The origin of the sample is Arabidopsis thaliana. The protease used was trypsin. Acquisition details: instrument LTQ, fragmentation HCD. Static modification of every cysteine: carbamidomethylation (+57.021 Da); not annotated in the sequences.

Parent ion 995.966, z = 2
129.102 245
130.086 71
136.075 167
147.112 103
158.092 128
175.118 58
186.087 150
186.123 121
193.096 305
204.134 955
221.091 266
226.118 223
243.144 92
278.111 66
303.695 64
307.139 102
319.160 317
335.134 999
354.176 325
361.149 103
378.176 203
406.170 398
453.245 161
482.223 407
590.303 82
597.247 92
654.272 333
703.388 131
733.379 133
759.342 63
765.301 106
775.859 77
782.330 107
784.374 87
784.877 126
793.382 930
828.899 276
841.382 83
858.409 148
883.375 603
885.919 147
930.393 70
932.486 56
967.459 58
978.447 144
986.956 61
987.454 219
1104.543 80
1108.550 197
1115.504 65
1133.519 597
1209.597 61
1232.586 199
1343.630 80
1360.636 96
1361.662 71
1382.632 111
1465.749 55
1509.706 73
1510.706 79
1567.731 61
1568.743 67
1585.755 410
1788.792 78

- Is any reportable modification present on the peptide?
  No, none.

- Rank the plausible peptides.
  {"GYNAPQQVHITQGDYDGK": "99%"}

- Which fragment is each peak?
  b3+ 335.134, y2+ 204.134, y14++ 793.382, y8+ 883.375, y10+ 1133.519, y14+ 1585.755, y4+ 482.223, b4+ 406.170, y6+ 654.272, int. PQQ 354.176, y3+ 319.160, a2+ 193.096, y15++ 828.899, b2+ 221.091, y1-H2O+ 129.102, int. PQ 226.118, p-NH3++ 987.454, a4+ 378.176, y11+ 1232.586, b10+ 1108.550, imm(Y) 136.075, int. PQQV 453.245, int. NA 186.087, b8+ 858.409, y16++ 885.919, b9-NH3+ 978.447, int. PQQVHI 703.388, int. NA-CO 158.092, y14-H2O++ iso1 784.877, y2-H2O+ 186.123, y7+ 782.330, y7-NH3+ 765.301, y1+ 147.112, a3+ 307.139, y12+ 1360.636, y5+ 597.247, y14-H2O++ 784.374, b8-NH3+ 841.382, int. PQQVH 590.303, y12-NH3+ 1343.630, b14+ iso1 1510.706, b14+ 1509.706, y1-NH3+ 130.086, y14-NH3+ 1568.743, int. YN 278.111, y10-H2O+ 1115.504, b7+ 759.342, p-H2O++ 986.956, b11+ 1209.597, y17++ 967.459

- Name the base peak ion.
  The ion observed at m/z 335.134 is b3+. It represents the first 3 residues (GYN), charge 1+.

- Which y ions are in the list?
  y1, y2, y3, y4, y5, y6, y7, y8, y10, y11, y12, y14, y15, y16 and y17.

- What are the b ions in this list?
  b2, b3, b4, b7, b8, b10, b11 and b14.

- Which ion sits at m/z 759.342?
  The peak at m/z 759.342 is the ion b7+, which here means the first 7 residues (GYNAPQQ), charge 1+.